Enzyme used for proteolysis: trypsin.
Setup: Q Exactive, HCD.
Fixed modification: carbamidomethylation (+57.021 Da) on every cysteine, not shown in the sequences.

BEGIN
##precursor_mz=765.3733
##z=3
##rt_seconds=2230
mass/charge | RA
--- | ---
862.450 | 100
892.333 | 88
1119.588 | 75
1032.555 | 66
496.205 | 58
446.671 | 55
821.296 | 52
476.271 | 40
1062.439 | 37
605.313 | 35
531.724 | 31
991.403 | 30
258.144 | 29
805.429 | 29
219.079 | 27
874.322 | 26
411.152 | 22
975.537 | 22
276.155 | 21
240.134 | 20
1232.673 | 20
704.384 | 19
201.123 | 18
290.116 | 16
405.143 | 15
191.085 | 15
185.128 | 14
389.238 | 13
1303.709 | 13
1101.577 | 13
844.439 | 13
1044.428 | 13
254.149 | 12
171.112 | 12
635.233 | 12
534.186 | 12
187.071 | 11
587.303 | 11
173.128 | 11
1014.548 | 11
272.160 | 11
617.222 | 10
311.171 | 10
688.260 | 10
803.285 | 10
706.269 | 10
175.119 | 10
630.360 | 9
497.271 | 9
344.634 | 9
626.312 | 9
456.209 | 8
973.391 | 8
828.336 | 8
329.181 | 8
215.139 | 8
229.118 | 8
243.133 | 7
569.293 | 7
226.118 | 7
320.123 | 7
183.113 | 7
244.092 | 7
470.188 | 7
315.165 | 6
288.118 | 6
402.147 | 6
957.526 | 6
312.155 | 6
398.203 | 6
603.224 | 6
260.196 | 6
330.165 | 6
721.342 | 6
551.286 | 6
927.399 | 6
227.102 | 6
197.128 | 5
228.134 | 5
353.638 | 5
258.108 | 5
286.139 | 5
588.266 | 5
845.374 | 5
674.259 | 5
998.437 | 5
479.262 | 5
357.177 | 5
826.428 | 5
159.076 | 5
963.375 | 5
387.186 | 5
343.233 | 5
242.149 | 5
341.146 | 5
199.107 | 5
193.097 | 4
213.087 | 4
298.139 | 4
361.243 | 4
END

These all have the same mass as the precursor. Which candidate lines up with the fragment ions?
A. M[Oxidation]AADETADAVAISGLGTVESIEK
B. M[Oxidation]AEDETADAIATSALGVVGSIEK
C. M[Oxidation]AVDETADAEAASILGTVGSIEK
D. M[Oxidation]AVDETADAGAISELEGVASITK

The answer is A. b and y ions matched to peaks: 22 for A, 4 for B, 4 for C and 2 for D.

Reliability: near certain
Annotated peaks: internal GT (159.076), internal AV (171.112), internal IS-28 (173.128), internal IS-18 (183.113), internal AI (185.128), internal AD (187.071), a(2) (191.085), internal IS (201.123), internal IE-28 (215.139), b(2) (219.079), b(3)-64 (226.118), internal GLG (228.134), internal VE (229.118), internal AVA (242.149), internal IE (243.133), internal AIS-18 (254.149), internal AAD (258.108), y(2)-18 (258.144), internal AIS (272.160), y(2) (276.155), internal DAV (286.139), internal TAD (288.118), b(3) (290.116), internal TVE-18 (312.155), internal SGLG (315.165), internal AISG (329.181), internal TVE (330.165), b(4)-64 (341.146), internal ADAV (357.177), internal GTVE (387.186), y(3) (389.238), b(4) (405.143), b(5)-64 (470.188), y(4) (476.271), y(9)-18^2 (479.262), b(5) (534.186), y(5)-18 (587.303), y(5) (605.313), b(6)-18 (617.222), b(6) (635.233), b(7)-18 (688.260), y(6) (704.384), b(7) (706.269), b(8)-18 (803.285), y(7) (805.429), b(8) (821.296), b(9)-64 (828.336), y(8)-18 (844.439), y(8) (862.450), b(9)-18 (874.322), b(9) (892.333), b(10)-64 (927.399), y(9)-18 (957.526), b(10)-18 (973.391), y(9) (975.537), b(10) (991.403), b(11)-64 (998.437), y(10)-18 (1014.548), y(10) (1032.555), b(11)-18 (1044.428), b(11) (1062.439), y(11)-18 (1101.577), y(11) (1119.588), y(12) (1232.673), y(13) (1303.709)